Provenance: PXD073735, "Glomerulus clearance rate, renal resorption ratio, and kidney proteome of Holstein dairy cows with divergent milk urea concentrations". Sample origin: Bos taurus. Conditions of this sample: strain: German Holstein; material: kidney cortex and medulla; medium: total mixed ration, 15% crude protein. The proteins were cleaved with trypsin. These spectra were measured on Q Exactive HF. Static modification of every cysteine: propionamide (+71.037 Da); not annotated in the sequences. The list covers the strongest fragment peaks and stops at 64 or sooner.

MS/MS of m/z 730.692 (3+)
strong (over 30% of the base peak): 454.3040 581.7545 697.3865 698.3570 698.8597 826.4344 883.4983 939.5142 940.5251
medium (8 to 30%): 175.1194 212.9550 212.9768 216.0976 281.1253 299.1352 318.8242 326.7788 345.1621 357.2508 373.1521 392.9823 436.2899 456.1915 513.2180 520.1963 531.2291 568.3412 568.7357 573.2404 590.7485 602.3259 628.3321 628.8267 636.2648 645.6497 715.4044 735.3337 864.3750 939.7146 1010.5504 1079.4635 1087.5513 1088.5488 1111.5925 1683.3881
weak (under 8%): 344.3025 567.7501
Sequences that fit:
1. KSESM(ox)GVESQTALEENPPLK, probability 99%
Modifications: oxidation on M5
Formula: C91H152N24O36S
Monoisotopic mass: 2189.0522 Da
Intensity explained: 43%
Bond coverage: 11 of 19
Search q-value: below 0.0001
Organism: Bos taurus
Measured neutral mass: 2189.054 Da
Order taken from the database: K1-G6, S9-Q10, P18-K20
Fragment annotation: {"216.0976": "int. SQ", "357.2508": "y3", "436.2899": "y4-H2O", "454.3040": "y4", "531.2291": "b10-H2O 2+", "568.3412": "y5", "581.7545": "b11-H2O 2+", "636.2648": "b6", "697.3865": "y6", "735.3337": "b7", "826.4344": "y7", "864.3750": "b8", "939.5142": "y8", "1010.5504": "y9", "1079.4635": "b10", "1111.5925": "y10"}